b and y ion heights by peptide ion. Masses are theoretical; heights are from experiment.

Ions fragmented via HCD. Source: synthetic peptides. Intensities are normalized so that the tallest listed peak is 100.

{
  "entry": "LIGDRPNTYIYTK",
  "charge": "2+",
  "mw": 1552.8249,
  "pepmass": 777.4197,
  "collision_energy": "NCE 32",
  "mass_to_charge": [147.113, 227.175, 248.160, 411.224, 434.238, 515.769, 524.308, 555.325, 578.311, 653.843, 766.421, 867.468, 999.515, 1030.532, 1143.616, 1306.679, 1407.727],
  "height": [70.8, 18.8, 100.0, 70.8, 5.2, 29.2, 19.8, 19.8, 7.3, 5.2, 5.2, 33.3, 5.2, 94.8, 97.9, 43.8, 6.2],
  "ann": ["y1", "b2", "y2", "y3", "b8++", "b9++", "y4", "b5", "y9++", "b11++", "b7", "b8", "y8", "b9", "b10", "b11", "b12"]
}

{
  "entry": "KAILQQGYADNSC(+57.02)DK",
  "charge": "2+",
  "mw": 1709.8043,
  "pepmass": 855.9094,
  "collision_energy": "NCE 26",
  "mass_to_charge": [147.113, 200.139, 262.140, 313.223, 422.170, 426.307, 509.202, 554.366, 623.245, 643.259, 682.425, 738.272, 739.446, 756.343, 782.857, 791.862, 809.309, 902.509, 972.373, 973.547, 1029.394, 1088.573, 1157.453, 1285.511, 1289.648, 1398.595, 1511.679],
  "height": [20.0, 17.0, 11.0, 43.0, 20.0, 51.0, 7.0, 34.0, 65.0, 7.0, 41.0, 21.0, 6.0, 18.0, 9.0, 17.0, 44.0, 37.0, 27.0, 14.0, 100.0, 47.0, 52.0, 45.0, 6.0, 39.0, 6.0],
  "ann": ["y1", "b2", "y2", "b3", "y3", "b4", "y4", "b5", "y5", "y11++", "b6", "y6", "b7", "y13++", "b14++", "y14++", "y7", "b8", "y8", "b9", "y9", "b10", "y10", "y11", "b12", "y12", "y13"]
}

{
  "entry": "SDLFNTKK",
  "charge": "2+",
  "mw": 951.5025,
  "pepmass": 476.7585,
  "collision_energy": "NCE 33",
  "mass_to_charge": [147.113, 203.066, 275.208, 316.150, 319.187, 375.729, 376.255, 433.243, 463.219, 490.298, 637.367, 750.451, 865.478],
  "height": [30.0, 47.0, 29.0, 19.0, 3.0, 21.0, 18.0, 9.0, 1.0, 50.0, 100.0, 48.0, 12.0],
  "ann": ["y1", "b2", "y2", "b3", "y5++", "y6++", "y3", "y7++", "b4", "y4", "y5", "y6", "y7"]
}

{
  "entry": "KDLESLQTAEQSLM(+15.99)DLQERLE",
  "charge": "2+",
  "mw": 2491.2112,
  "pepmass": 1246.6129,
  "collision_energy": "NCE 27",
  "mass_to_charge": [417.246, 486.256, 546.288, 674.347, 686.372, 787.431, 814.430, 902.458, 915.478, 986.515, 1049.493, 1115.558, 1116.544, 1173.086, 1243.616, 1249.609],
  "height": [50.0, 50.0, 50.0, 50.0, 75.0, 100.0, 75.0, 25.0, 50.0, 50.0, 25.0, 50.0, 50.0, 75.0, 25.0, 50.0],
  "ann": ["y3", "b4", "y4", "y5", "b6", "y6", "b7", "y7", "b8", "b9", "y8", "b10", "b19++", "b20++", "b11", "y10"]
}

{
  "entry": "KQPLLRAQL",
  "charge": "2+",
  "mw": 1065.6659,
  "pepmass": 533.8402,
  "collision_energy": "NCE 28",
  "mass_to_charge": [257.161, 405.763, 468.293, 469.793, 487.299, 600.383, 713.467, 810.520, 938.578],
  "height": [11.0, 6.0, 1.0, 2.0, 2.0, 3.0, 2.0, 100.0, 7.0],
  "ann": ["b2", "y7++", "b8++", "y8++", "y4", "y5", "y6", "y7", "y8"]
}

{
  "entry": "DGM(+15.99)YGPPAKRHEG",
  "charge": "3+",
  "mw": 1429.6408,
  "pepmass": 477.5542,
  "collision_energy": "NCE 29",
  "mass_to_charge": [173.056, 320.091, 342.141, 397.717, 446.243, 474.754, 483.154, 498.242, 556.286, 629.803, 658.314, 697.374, 794.427, 891.480],
  "height": [8.0, 19.0, 1.0, 4.0, 41.0, 79.0, 2.0, 2.0, 100.0, 17.0, 40.0, 3.0, 11.0, 1.0],
  "ann": ["b2", "b3", "y3", "y7++", "y8++", "y9++", "b4", "y4", "y10++", "y11++", "y12++", "y6", "y7", "y8"]
}

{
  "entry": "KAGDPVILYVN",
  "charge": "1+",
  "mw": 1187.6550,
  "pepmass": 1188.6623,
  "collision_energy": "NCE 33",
  "mass_to_charge": [133.061, 200.139, 232.129, 257.161, 372.188, 395.193, 469.241, 508.277, 568.309, 621.361, 681.393, 794.477, 817.482, 957.540, 1056.609],
  "height": [3.0, 2.0, 7.0, 3.0, 99.0, 4.0, 3.0, 7.0, 64.0, 3.0, 100.0, 76.0, 12.0, 54.0, 34.0],
  "ann": ["y1", "b2", "y2", "b3", "b4", "y3", "b5", "y4", "b6", "y5", "b7", "b8", "y7", "b9", "b10"]
}